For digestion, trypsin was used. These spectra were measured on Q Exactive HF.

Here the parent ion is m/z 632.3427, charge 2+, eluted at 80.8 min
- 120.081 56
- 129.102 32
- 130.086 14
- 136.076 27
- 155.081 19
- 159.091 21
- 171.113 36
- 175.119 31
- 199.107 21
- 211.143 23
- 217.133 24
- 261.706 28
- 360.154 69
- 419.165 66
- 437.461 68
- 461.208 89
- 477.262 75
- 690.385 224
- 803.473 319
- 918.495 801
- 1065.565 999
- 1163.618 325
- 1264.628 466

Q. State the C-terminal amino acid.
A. Arginine [R].

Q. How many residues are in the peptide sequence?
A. 11 residues in total.

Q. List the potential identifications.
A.
  TPFDILTFGPR | 99%

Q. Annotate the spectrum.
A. y9+ 1065.565, y8+ 918.495, y7+ 803.473, y6+ 690.385, b4+ 461.208, PFD internal 360.154, immonium F 120.081, a2+ 171.113, y1+ 175.119, b2+ 199.107, GP internal 155.081

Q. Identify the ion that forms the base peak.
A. m/z 1065.565 represents y9+, namely the last 9 residues (FDILTFGPR), charge 1+.